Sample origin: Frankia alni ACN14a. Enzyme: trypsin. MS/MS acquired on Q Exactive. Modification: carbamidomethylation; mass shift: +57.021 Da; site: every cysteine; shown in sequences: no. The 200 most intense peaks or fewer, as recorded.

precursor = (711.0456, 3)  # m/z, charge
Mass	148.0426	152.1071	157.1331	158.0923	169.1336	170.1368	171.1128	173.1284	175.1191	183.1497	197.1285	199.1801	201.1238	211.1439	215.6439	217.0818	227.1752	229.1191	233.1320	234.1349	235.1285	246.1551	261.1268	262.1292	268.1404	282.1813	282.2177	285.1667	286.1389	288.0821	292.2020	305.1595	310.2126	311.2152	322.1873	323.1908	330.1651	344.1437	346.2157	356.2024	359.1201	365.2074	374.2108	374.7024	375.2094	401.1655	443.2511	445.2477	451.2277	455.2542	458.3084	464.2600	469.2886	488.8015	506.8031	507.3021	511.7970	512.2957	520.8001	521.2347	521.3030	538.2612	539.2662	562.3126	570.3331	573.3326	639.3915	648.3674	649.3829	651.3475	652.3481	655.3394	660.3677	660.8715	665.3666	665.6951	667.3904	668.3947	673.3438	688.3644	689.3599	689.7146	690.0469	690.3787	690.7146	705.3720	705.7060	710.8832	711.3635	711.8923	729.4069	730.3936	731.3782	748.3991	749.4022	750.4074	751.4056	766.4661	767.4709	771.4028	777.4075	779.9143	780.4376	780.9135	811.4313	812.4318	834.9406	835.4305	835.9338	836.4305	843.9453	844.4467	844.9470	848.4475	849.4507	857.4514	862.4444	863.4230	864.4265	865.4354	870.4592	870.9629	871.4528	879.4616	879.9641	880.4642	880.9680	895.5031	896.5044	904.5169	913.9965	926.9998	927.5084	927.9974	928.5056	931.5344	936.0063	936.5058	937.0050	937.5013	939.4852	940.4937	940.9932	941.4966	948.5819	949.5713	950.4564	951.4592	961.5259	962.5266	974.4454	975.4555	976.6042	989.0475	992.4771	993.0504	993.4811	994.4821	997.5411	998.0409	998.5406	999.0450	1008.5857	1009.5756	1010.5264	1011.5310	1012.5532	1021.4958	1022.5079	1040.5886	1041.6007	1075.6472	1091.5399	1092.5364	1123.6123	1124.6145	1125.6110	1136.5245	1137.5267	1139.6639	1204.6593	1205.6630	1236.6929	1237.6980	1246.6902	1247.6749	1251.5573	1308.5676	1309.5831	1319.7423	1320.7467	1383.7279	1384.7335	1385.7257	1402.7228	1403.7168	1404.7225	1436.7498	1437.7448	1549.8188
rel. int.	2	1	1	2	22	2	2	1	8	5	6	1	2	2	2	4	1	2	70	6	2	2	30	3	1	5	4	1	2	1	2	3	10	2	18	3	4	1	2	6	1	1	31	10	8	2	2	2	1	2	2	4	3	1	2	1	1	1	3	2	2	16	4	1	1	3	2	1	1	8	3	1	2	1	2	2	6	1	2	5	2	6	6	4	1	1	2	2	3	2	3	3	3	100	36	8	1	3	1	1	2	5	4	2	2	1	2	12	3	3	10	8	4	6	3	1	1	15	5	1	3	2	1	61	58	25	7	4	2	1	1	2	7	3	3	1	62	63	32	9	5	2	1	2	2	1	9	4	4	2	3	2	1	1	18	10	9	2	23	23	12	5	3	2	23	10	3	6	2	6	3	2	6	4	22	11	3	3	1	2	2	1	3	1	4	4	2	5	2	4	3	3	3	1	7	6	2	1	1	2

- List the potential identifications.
  1. M[Oxidation]LIAQRPTLVEDPISEFR (prob. 99%)

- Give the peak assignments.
  158.0923 is y1-NH3 | 173.1284 is internal IS-CO | 175.1191 is y1 | 183.1497 is internal PI-CO | 197.1285 is b2-CH4SO | 199.1801 is internal LI-CO | 201.1238 is internal IS | 211.1439 is internal PI | 217.0818 is internal SE | 227.1752 is internal LI | 229.1191 is internal VE | 233.1320 is a2 | 234.1349 is a2 13C | 261.1268 is b2 | 262.1292 is b2 13C | 285.1667 is internal QR | 305.1595 is y2-NH3 | 310.2126 is b3-CH4SO | 311.2152 is b3-CH4SO 13C | 322.1873 is y2 | 323.1908 is y2 13C | 330.1651 is internal ISE | 344.1437 is internal VED | 346.2157 is a3 | 356.2024 is b3-H2O | 365.2074 is b6++ | 374.2108 is b3 | 374.7024 is y6++ | 443.2511 is internal TLVE | 445.2477 is b4 | 451.2277 is y3 | 455.2542 is b8-H2O++ | 464.2600 is b8++ | 469.2886 is internal IAQR | 511.7970 is b9-H2O++ | 512.2957 is b9-H2O++ 13C | 520.8001 is b9++ | 521.2347 is y4-NH3 | 521.3030 is b9++ 13C | 538.2612 is y4 | 539.2662 is y4 13C | 570.3331 is b10++ | 651.3475 is y5 | 652.3481 is y5 13C | 689.7146 is prec-CH4SO+++ | 690.0469 is prec-CH4SO+++ 13C | 690.3787 is prec-CH4SO+++ 13C2 | 690.7146 is prec-CH4SO+++ 13C3 | 705.3720 is prec-NH3+++ | 705.7060 is prec-NH3+++ 13C | 729.4069 is b6 | 730.3936 is y6-H2O | 731.3782 is y6-NH3 | 748.3991 is y6 | 749.4022 is y6 13C | 750.4074 is y6 13C2 | 751.4056 is y6 13C3 | 771.4028 is y13-NH3++ | 779.9143 is y13++ | 834.9406 is y14-H2O++ | 835.4305 is y14-NH3++ | 835.9338 is y14-NH3++ 13C | 836.4305 is y14-NH3++ 13C2 | 843.9453 is y14++ | 844.4467 is y14++ 13C | 844.9470 is y14++ 13C2 | 863.4230 is y7 | 864.4265 is y7 13C | 865.4354 is y7 13C2 | 870.4592 is y15-H2O++ | 870.9629 is y15-H2O++ 13C | 879.4616 is y15++ | 879.9641 is y15++ 13C | 880.4642 is y15++ 13C2 | 880.9680 is y15++ 13C3 | 926.9998 is y16-H2O++ | 927.5084 is b8 | 928.5056 is b8 13C | 936.0063 is y16++ | 936.5058 is y16++ 13C | 937.0050 is y16++ 13C2 | 937.5013 is y16++ 13C3 | 992.4771 is y8 | 993.4811 is y8 13C | 994.4821 is y8 13C2 | 1040.5886 is b9 | 1041.6007 is b9 13C | 1091.5399 is y9 | 1092.5364 is y9 13C | 1139.6639 is b10 | 1383.7279 is b12 | 1384.7335 is b12 13C | 1385.7257 is b12 13C2 | 1402.7228 is y12 | 1403.7168 is y12 13C | 1404.7225 is y12 13C2

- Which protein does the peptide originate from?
  DNA-directed RNA polymerase subunit alpha (rpoA, Q0RRP3), residues 1 to 18.

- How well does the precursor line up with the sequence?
  The calculated value is m/z 711.0454, and the resulting error is +0.3 ppm.

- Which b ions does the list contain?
  b2, b3, b4, b6, b8, b9, b10 and b12.